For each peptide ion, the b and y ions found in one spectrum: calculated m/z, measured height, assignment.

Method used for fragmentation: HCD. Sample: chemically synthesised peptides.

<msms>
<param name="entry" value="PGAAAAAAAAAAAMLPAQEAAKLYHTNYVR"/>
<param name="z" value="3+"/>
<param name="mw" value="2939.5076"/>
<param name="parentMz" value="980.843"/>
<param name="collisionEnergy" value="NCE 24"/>
<mz_values>175.119 226.119 297.156 368.193 439.230 510.267 581.304 652.341 723.378 732.883 789.400 794.416 865.453 880.958 936.490 937.500 938.491 952.464 1003.020 1038.538 1065.548 1067.530 1074.057 1109.576 1145.094 1180.613 1180.614 1216.131 1251.650 1252.639 1287.168 1322.687 1383.705</mz_values>
<intensity_values>0.203 0.203 0.333 0.468 0.455 0.659 0.585 0.653 0.675 0.131 0.126 0.479 0.302 0.510 0.271 0.479 0.282 0.230 0.449 0.479 0.107 0.139 0.831 0.812 0.927 1.000 1.000 0.735 0.644 0.560 0.465 0.172 0.110</intensity_values>
<ion>"y1" "b3" "b4" "b5" "b6" "b7" "b8" "y5" "b10" "y12^2" "y6" "b11" "b12" "y15^2" "b13" "y16^2" "b22^2" "y7" "y17^2" "y18^2" "y8" "b14" "y19^2" "y20^2" "y21^2" "y22^2" "b15" "y23^2" "y24^2" "b27^2" "y25^2" "y26^2" "b29^2"</ion>
</msms>

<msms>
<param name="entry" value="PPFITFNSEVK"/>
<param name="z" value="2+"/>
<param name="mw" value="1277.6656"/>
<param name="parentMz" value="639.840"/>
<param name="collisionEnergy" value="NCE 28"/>
<mz_values>147.113 195.113 246.181 342.181 455.265 556.313 576.299 591.314 703.381 723.367 824.415 937.499 1033.499 1084.567 1132.567 1181.620</mz_values>
<intensity_values>0.442 0.094 0.499 0.106 0.168 0.085 0.072 1.000 0.097 0.094 0.418 0.290 0.544 0.203 0.221 0.300</intensity_values>
<ion>"y1" "b2" "y2" "b3" "b4" "b5" "y5" "y10^2" "b6" "y6" "y7" "y8" "b9" "y9" "b10" "y10"</ion>
</msms>

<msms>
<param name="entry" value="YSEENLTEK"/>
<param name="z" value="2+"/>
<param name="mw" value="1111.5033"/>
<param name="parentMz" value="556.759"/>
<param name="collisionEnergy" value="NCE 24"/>
<mz_values>147.113 251.103 276.155 377.203 380.145 431.711 475.227 490.287 509.188 604.330 733.373 736.315 862.415 949.447</mz_values>
<intensity_values>0.095 0.646 0.087 0.210 0.055 0.064 0.093 0.090 0.053 0.231 0.349 0.036 1.000 0.901</intensity_values>
<ion>"y1" "b2" "y2" "y3" "b3" "y7^2" "y8^2" "y4" "b4" "y5" "y6" "b6" "y7" "y8"</ion>
</msms>